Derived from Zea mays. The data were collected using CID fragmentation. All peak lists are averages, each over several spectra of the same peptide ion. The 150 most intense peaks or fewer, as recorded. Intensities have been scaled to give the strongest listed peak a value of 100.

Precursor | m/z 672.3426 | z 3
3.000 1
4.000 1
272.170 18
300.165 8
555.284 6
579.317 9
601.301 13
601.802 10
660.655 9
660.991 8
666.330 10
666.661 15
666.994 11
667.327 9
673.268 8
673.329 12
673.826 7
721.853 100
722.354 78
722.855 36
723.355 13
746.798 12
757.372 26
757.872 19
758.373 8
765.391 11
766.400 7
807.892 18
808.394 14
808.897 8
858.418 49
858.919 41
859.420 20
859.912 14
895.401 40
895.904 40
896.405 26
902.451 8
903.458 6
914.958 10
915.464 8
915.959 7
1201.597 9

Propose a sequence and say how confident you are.
WLTTAPGSPTTHWYQLR (confident)

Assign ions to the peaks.
579.317 is y4; 765.391 is y5; 902.451 is y6; 1201.597 is y9; 601.301 is y9^2; 721.853 is y12^2; 757.372 is y13^2; 807.892 is y14^2; 858.418 is y15^2; 914.958 is y16^2; 300.165 is b2; 555.284 is b5-H2O; 272.170 is a2; 666.330 is parent-H2O^3; 666.661 is parent-NH3^3; 601.802 is y9^2 isotope; 666.994 is parent-NH3^3 isotope; 667.327 is parent-NH3^3 2nd isotope; 722.354 is y12^2 isotope; 722.855 is y12^2 2nd isotope; 723.355 is y12^2 3rd isotope; 757.872 is y13^2 isotope; 758.373 is y13^2 2nd isotope; 766.400 is y5 isotope; 808.394 is y14^2 isotope; 808.897 is y14^2 2nd isotope; 858.919 is y15^2 isotope; 859.420 is y15^2 2nd isotope; 859.912 is y15^2 3rd isotope; 903.458 is y6 isotope; 915.464 is y16^2 isotope; 915.959 is y16^2 2nd isotope

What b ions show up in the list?
b2.

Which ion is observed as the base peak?
Ion: y12^2. m/z: 721.853. Corresponds to the last 12 residues (PGSPTTHWYQLR), charge 2+.

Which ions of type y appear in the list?
y4, y5, y6, y9, y12, y13, y14, y15 and y16.

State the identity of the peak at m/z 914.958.
It is y16^2 at m/z 914.958: the last 16 residues (LTTAPGSPTTHWYQLR), charge 2+.